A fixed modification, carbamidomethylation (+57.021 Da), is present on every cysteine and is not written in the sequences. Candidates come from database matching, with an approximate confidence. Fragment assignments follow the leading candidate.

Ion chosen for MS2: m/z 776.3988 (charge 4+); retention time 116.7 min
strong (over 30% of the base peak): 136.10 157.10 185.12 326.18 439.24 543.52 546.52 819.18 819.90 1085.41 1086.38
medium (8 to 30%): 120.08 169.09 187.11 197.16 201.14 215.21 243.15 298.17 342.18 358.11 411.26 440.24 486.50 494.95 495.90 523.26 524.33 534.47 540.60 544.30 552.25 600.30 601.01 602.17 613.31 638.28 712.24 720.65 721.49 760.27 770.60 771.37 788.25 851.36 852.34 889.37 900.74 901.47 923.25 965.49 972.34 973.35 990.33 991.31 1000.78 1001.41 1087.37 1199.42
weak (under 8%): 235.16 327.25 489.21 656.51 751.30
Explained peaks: 523.26 y4; 851.36 y7 +TIN; 494.95 y8(2+) +H; 1085.41 y9 +P; 543.52 y9(2+); 656.51 y11(2+) +II; 770.60 y13(2+) +VE; 819.18 y14(2+) +P; 546.52 y14(3+); 900.74 y15(2+) +Y; 965.49 y16(2+) +E; 185.12 b2 +AI; 298.17 b3 +L; 613.31 b6 +EDA; 760.27 b7 +F; 889.37 b8 +E; 990.33 b9 +T; 972.34 b9-H2O; 157.10 a2; 1000.78 y17(2+) or b18-H2O(2+); 120.08 imm. F; 136.10 imm. Y; 973.35 b9-H2O isotope; 991.31 b9 isotope
Sequence: AILEDAFETIAEYPVEIIPHTINGYQR
Confidence in the match: high
Not ruled out: none in contention
Monoisotopic mass: 3101.5710 Da | Explained intensity: 47% | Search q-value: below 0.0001 | Source protein: Uncharacterized protein (SPN3US_0254, G5DEZ7) | Protein positions: 41-67 | Organism: Salmonella phage | Order not fixed by the main ion series: A1-I2, E4-A6, I10-A11, V15-E16, T21-N23, G24-R27

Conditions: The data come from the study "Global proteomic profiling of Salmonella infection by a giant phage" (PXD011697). The analysed material came from Salmonella phage SPN3US. Sample details: material: cells; medium: M9CA medium with glucose. The protease used was trypsin. Run on Orbitrap Fusion Lumos. Expect fragment mass errors of up to 0.5 m/z.